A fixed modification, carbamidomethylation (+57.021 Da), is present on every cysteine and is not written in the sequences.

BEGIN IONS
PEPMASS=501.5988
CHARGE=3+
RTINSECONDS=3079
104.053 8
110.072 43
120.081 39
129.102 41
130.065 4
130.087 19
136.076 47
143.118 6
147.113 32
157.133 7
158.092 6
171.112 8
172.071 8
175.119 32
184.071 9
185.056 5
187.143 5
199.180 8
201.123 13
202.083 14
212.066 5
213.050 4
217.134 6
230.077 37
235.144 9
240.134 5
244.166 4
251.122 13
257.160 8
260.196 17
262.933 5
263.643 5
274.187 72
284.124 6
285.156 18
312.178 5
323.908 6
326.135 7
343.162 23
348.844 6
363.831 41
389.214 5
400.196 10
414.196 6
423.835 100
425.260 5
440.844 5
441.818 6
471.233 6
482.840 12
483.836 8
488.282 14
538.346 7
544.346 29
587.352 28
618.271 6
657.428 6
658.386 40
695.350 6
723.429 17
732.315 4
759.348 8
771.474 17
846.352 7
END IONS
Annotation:
mz,ion
104.053,immonium M
110.072,immonium H
129.102,y1-H2O+
130.087,y1-NH3+
136.076,immonium Y
147.113,y1+
187.143,y3++
235.144,a2+
244.166,y4++
260.196,y2+
285.156,internal NLG
400.196,b3+
471.233,b4+
544.346,y5+
618.271,b5+
657.428,y6+
732.315,b6+
771.474,y7+
846.352,b7+
Peptide call: YVHAM(ox)NNLGNILK (0.99)
Modified residues: oxidation on M5
Precursor error: +2.3 ppm
Backbone bonds with an ion: 10 of 12
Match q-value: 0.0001
Taxon: Homo sapiens
Observed mass: 1501.775 Da
Order not fixed by the main ion series: Y1-H3
Probably co-isolated: NDLAVVDVR [z=2] - y1+ 175.119, b2+ 230.077, y2+ 274.187, b3+ 343.162, y3+ 389.214, b4+ 414.196, y4+ 488.282, y5+ 587.352, y6+ 658.386

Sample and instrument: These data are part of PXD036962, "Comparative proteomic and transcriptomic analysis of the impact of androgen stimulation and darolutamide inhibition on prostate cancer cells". The sample comes from Homo sapiens. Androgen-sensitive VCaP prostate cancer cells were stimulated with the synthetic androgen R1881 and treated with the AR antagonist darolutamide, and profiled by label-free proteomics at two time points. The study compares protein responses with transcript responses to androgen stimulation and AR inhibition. The protease used was trypsin. Tandem mass spectra were obtained on Q Exactive Plus by means of HCD fragmentation.